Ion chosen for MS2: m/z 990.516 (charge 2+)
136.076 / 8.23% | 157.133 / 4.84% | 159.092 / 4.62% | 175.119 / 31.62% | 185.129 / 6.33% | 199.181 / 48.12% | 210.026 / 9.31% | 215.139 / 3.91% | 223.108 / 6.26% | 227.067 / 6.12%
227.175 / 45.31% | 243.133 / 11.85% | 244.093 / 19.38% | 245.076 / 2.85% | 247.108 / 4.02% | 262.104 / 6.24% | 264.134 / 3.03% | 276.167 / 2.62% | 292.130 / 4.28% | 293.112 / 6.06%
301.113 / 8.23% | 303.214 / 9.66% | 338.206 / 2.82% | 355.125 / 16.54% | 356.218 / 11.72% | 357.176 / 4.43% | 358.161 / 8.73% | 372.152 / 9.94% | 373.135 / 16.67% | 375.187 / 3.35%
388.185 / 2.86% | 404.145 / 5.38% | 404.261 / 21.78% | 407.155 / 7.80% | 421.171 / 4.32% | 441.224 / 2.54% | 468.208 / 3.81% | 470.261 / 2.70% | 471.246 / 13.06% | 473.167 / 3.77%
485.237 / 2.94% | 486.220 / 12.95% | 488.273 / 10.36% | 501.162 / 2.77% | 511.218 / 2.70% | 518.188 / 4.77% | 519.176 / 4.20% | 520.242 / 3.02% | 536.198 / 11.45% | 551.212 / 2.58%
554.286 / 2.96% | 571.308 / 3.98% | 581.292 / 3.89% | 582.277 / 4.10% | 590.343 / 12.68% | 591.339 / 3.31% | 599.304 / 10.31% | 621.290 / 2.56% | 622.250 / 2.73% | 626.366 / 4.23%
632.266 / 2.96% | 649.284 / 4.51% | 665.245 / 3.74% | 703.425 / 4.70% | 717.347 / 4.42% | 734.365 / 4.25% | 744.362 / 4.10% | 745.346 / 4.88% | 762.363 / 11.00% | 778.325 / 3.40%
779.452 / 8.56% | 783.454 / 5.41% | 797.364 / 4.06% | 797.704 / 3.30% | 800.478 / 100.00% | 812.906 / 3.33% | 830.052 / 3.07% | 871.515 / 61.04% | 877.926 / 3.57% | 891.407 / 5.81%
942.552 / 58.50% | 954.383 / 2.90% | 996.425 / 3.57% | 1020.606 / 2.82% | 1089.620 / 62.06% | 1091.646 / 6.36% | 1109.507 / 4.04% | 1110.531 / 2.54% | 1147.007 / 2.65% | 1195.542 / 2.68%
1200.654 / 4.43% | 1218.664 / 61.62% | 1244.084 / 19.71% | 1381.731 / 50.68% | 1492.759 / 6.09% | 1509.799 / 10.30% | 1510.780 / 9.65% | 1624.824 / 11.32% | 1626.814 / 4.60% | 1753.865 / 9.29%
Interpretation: LLEDQYEFAAPLWTKR, confident, 99%
Modifications: none | Elemental formula: C93H138N22O26 | Bond coverage: 14 of 15 | Organism: Leishmania tarentolae | Measured neutral mass: 1979.017 Da | Order not shown by the fragments: none
Matched peaks: {"imm. Y": 136.076, "imm. W": 159.092, "y1": 175.119, "a2": 199.181, "int LE-CO": 215.139, "int ED-H2O": 227.067, "b2": 227.175, "int LE": 243.133, "int DQ": 244.093, "int ED": 245.076, "int QY-CO": 264.134, "int QY": 292.130, "int YE": 293.112, "y2": 303.214, "b3-H2O": 338.206, "int EDQ-H2O": 355.125, "b3": 356.218, "int LED": 358.161, "int EDQ": 373.135, "y3": 404.261, "int DQY": 407.155, "int QYE": 421.171, "b4": 471.246, "int LEDQ": 486.220, "int YEFA": 511.218, "int EDQY": 536.198, "a5": 571.308, "b5-H2O": 581.292, "b5-NH3": 582.277, "y4": 590.343, "b5": 599.304, "int PLWTK": 626.366, "y5": 703.425, "b6-H2O": 744.362, "b6-NH3": 745.346, "b6": 762.363, "y6-NH3": 783.454, "y6": 800.478, "y13²⁺": 812.906, "y7": 871.515, "b7": 891.407, "y8": 942.552, "y9": 1089.620, "b9": 1109.507, "y10-H2O": 1200.654, "y10": 1218.664, "y11": 1381.731, "y12-NH3": 1492.759, "y13": 1624.824, "y14": 1753.865}

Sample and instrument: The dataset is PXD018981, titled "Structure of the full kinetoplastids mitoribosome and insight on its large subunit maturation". Organisms in this study: Leishmania tarentolae and Trypanosoma cruzi cruzi. Digestion of the proteins employed trypsin. Mass spectrometer Q Exactive, fragmentation HCD.